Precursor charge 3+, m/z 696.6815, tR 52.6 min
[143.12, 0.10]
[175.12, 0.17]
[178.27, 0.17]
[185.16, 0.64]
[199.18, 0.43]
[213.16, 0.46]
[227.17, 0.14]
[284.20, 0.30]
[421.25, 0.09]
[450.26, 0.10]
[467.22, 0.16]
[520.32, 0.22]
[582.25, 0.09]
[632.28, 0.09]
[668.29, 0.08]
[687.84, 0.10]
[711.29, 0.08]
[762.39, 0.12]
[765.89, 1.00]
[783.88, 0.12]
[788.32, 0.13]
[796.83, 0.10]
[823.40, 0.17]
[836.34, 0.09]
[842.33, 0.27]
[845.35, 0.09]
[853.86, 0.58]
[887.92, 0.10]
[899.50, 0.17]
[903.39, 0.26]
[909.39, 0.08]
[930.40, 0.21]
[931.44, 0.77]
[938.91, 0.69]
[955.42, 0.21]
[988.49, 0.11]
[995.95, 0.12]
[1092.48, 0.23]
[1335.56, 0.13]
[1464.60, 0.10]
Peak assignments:
  175.12 y(1)
  899.50 y(8)
  450.26 y(8)(2+)
  765.89 y(14)(2+)
  823.40 y(15)(2+)
  887.92 y(16)(2+)
  931.44 y(17)(2+)
  227.17 b(2)
  199.18 a(2)
Assignment: LLSEDPANYADAPTEGIRR, probability 90%
Modifications: none | Chemical formula: C89H142N26O32 | Precursor mass error: -2.7 ppm | Explained intensity: 33% | Bond coverage: 6 of 18 | Taxon: Mus musculus | Order taken from the database: P6-D11, A12-R18
Likely interfering peptide: VLAVNQENEHLMEDYER/3 at m/z 696.99, with b(2) 213.16, b(3) 284.20, y(3) 467.22, y(4) 582.25, y(5) 711.29, y(6) 842.33, y(7) 955.42, y(8) 1092.48, y(10) 1335.56, y(11) 1464.60

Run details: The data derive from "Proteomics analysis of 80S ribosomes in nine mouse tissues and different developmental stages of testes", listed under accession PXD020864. Derived from Mus musculus. Sample conditions: material: kidney; time: adult; extract: 80S ribosome (monosome) proteins. The peptides come from proteins digested with trypsin. Instrument used: Orbitrap Fusion Lumos. Fragmentation used: HCD.